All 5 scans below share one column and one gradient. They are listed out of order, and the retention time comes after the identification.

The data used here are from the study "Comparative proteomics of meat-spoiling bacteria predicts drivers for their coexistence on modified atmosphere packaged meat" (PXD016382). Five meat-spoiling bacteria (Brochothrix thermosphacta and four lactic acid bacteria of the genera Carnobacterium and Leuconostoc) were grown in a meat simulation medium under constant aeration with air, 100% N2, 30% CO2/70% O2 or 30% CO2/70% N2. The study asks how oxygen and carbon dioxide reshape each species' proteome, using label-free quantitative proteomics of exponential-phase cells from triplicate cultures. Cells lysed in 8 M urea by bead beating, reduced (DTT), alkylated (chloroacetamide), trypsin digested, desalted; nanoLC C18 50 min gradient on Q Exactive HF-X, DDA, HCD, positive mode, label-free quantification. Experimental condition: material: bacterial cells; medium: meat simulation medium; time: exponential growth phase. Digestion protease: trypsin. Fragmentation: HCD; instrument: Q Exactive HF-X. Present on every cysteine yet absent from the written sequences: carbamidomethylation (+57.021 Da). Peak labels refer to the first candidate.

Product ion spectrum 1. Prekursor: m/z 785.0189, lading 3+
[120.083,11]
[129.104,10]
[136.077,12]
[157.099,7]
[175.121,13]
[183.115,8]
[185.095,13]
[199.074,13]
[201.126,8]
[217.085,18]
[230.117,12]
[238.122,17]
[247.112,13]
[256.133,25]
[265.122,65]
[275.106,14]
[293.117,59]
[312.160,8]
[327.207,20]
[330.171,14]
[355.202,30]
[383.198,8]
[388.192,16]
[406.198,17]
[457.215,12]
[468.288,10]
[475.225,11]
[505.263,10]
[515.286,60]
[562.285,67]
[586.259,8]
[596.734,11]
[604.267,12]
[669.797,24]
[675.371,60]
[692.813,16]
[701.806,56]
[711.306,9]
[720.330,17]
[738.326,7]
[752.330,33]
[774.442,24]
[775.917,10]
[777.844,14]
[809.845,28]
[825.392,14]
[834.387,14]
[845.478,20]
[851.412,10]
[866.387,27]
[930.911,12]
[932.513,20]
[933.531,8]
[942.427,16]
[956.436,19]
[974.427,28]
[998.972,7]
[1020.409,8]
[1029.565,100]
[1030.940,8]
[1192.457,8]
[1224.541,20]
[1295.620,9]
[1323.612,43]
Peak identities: {"imm(Y)": 136.077, "y1": 175.121, "a2": 265.122, "b2-H2O": 275.106, "b2": 293.117, "internal-LSE-H2O": 312.160, "internal-LSE": 330.171, "internal-PIGD": 383.198, "b3-H2O": 388.192, "b3": 406.198, "b4-H2O": 475.225, "y11++": 596.734, "b5-H2O": 604.267, "y13++": 701.806, "y6": 711.306, "y14-CH4SO++": 720.330, "y14++": 752.330, "y15-CH4SO++": 777.844, "y15++": 809.845, "y16-CH4SO++": 834.387, "y16++": 866.387, "y17++": 930.911, "y18-CH4SO++": 942.427, "y18++": 974.427, "y9": 1020.409, "y11": 1192.457}
First choice: EYLSELDTPIGDGDHGM[+15.9949]NM[+15.9949]AR, almost certain, 99%
Eluted at 44.3 min

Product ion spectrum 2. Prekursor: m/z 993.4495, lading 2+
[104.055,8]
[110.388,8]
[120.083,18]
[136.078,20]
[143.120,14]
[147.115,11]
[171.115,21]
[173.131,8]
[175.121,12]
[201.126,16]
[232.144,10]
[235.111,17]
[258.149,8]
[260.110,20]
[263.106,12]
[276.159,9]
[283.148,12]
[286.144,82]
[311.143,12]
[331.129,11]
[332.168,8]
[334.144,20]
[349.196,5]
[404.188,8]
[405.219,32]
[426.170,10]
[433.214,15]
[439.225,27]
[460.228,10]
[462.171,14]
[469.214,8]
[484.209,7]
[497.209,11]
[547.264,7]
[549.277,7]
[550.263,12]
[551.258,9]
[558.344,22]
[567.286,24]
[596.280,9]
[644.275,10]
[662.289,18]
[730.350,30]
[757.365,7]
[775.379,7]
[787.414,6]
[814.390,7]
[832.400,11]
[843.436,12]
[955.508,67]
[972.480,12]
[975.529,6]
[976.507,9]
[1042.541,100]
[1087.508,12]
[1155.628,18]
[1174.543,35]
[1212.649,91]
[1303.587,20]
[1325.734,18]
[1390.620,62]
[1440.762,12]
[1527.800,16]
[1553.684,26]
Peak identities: {"imm(F)": 120.083, "imm(Y)": 136.078, "a2": 143.120, "y1": 147.115, "b2": 171.115, "a3": 258.149, "y2": 276.159, "b3": 286.144, "internal-ADF": 334.144, "a4": 405.219, "internal-DFY": 426.170, "b4": 433.214, "y3": 439.225, "internal-ADFY": 497.209, "y4-H2O": 549.277, "y4-NH3": 550.263, "y4": 567.286, "b5": 596.280, "y5": 730.350, "y6": 843.436, "y7": 972.480, "y8": 1087.508, "y9": 1174.543, "y10": 1303.587, "y11": 1390.620, "y12": 1553.684}
First choice: VADFYSESDELYQYEK, almost certain, 99%
Likely interfering peptide: SLMQSDIGISPANDGNVIR (2+), giving y1 175.121, b2 201.126, b3 332.168, b4 460.228, b5 547.264, y5 558.344, b6 662.289, b7 775.379, y7 787.414, b8 832.400, y9 955.508, y10 1042.541, y11 1155.628, y12 1212.649, y13 1325.734, y14 1440.762, y15 1527.800
Eluted at 50.0 min

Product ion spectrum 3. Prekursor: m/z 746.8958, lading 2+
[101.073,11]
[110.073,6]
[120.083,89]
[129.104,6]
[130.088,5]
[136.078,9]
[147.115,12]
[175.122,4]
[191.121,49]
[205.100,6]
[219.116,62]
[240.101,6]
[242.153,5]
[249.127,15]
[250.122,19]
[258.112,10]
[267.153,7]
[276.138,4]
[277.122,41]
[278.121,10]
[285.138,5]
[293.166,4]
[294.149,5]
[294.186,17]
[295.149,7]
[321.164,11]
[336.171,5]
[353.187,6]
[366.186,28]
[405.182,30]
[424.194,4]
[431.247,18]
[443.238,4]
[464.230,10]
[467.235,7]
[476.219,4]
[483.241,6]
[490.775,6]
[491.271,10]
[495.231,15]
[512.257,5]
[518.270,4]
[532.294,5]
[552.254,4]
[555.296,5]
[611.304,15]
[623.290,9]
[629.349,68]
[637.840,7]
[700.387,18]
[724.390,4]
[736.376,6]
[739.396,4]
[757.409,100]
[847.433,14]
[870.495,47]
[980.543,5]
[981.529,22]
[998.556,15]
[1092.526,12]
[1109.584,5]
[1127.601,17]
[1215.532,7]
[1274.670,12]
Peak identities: {"imm(Q)": 101.073, "imm(H)": 110.073, "imm(F)": 120.083, "y1-H2O": 129.104, "y1-NH3": 130.088, "y1": 147.115, "a2": 191.121, "b2": 219.116, "internal-EQ-H2O": 240.101, "internal-QL": 242.153, "internal-FE-CO": 249.127, "internal-EQ": 258.112, "internal-FF-CO": 267.153, "internal-FE": 277.122, "internal-HF": 285.138, "y2": 294.186, "internal-FF": 295.149, "internal-PTH": 336.171, "b3": 366.186, "internal-FEQ": 405.182, "internal-FFE": 424.194, "y3": 431.247, "a4": 467.235, "internal-PTHF": 483.241, "y9-H2O++": 490.775, "y9-NH3++": 491.271, "b4": 495.231, "internal-FEQL": 518.270, "y4": 532.294, "internal-FFEQ": 552.254, "y10-H2O++": 555.296, "b5": 623.290, "y5": 629.349, "y11++": 637.840, "y6": 700.387, "b6": 736.376, "y7-H2O": 739.396, "y7": 757.409, "y8": 870.495, "y9-H2O": 980.543, "y9-NH3": 981.529, "y9": 998.556, "y10-H2O": 1109.584, "y10": 1127.601, "y11": 1274.670}
First choice: AFFEQLGAPTHFK, almost certain, 99%
Eluted at 49.0 min

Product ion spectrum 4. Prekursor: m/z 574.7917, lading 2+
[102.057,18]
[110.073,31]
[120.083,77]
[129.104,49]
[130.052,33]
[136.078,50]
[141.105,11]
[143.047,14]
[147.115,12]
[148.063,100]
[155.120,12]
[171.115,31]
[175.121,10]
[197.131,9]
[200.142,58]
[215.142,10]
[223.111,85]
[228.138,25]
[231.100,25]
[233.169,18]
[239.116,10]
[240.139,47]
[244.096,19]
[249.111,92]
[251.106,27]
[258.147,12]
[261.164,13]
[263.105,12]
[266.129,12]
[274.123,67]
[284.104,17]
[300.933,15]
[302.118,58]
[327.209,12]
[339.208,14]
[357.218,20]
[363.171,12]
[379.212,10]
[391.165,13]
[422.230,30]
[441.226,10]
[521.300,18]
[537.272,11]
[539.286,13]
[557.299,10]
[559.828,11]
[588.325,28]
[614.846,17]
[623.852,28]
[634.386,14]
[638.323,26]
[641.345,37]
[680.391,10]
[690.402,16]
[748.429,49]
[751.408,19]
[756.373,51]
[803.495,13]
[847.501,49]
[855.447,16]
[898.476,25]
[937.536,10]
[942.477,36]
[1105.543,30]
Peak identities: {"imm(F)": 120.083, "y1-H2O": 129.104, "imm(Y)": 136.078, "y1": 147.115, "a2": 223.111, "b2": 251.106, "y7-NH3++": 441.226, "y4": 537.272, "y5": 638.323, "y6": 751.408, "y7": 898.476}
First choice: SYFLTFQDK, almost certain, 99%
Likely interfering peptide: DWVNLVSTSK (2+), giving b2 302.118, y4 422.230, y5 521.300, y6 634.386, y7 748.429, y8 847.501
Eluted at 50.6 min

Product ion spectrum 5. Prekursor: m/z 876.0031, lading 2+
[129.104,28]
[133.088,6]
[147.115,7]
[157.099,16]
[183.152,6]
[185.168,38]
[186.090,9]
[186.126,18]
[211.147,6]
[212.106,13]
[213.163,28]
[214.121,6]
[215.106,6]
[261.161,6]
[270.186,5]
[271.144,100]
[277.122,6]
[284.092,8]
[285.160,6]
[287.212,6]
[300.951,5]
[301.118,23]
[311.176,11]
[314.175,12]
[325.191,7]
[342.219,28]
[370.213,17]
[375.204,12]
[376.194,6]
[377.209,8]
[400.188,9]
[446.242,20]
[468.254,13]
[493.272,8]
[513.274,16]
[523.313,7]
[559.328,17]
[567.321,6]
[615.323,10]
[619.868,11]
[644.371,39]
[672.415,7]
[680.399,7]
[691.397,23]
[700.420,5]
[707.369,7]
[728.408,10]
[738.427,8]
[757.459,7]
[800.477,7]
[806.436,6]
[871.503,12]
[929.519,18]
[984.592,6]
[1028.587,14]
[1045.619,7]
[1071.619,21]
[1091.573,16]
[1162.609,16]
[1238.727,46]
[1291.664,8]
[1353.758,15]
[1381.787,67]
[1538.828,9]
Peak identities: {"y1-H2O": 129.104, "y1": 147.115, "a2": 185.168, "b2": 213.163, "y2": 261.161, "b3": 270.186, "internal-VGQ": 285.160, "internal-GQD": 301.118, "y3": 375.204, "internal-VGQD": 400.188, "y4": 446.242, "b5": 513.274, "y5": 559.328, "internal-PIVEQ": 567.321, "y11++": 619.868, "y6": 672.415, "y7": 800.477, "y8": 929.519, "y9": 1028.587, "y11": 1238.727, "y12": 1353.758, "y14": 1538.828}
First choice: LVGQDPIVEQILANNK, almost certain, 99%
Likely interfering peptide: GVNVPNVSINLPGITEK (2+), giving b2 157.099, b3 271.144, b4 370.213, y3 377.209, y6 644.371, y7 757.459, y8 871.503, y9 984.592, y10 1071.619, y13 1381.787
Eluted at 57.2 min